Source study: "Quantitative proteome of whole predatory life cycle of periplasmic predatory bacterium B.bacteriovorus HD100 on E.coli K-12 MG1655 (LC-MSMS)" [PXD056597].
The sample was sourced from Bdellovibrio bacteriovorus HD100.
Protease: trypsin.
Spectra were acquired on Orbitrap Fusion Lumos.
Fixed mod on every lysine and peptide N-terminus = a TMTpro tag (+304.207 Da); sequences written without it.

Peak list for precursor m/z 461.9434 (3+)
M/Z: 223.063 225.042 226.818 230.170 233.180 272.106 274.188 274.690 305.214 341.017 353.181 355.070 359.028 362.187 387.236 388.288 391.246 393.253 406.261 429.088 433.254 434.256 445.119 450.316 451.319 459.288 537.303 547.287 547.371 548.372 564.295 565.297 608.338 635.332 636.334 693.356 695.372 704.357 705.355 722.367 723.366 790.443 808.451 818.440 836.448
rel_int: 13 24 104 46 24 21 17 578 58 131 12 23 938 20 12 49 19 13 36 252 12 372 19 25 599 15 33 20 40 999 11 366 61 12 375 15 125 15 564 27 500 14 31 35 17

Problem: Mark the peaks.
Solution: 451.319: y1; 548.372: y2; 274.690: y2^2; 434.256: b1; 565.297: b2; 636.334: b3; 723.366: b4; 836.448: b5; 547.287: b2-H2O; 705.355: b4-H2O; 818.440: b5-H2O; 406.261: a1; 537.303: a2; 608.338: a3; 695.372: a4; 808.451: a5; 305.214: tag ion

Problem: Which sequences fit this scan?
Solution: EMASLPK, probability 99%

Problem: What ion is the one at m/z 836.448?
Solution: At m/z 836.448 the ion is b5, which denotes the first 5 residues (EMASL), charge 1+.

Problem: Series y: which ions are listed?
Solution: y1 and y2.

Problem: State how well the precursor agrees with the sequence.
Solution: m/z (calc) = 461.9436; error = -0.4 ppm.

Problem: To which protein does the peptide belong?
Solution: Phenylalanine--tRNA ligase alpha subunit (pheS, Q6MMJ2), residues 46 to 52.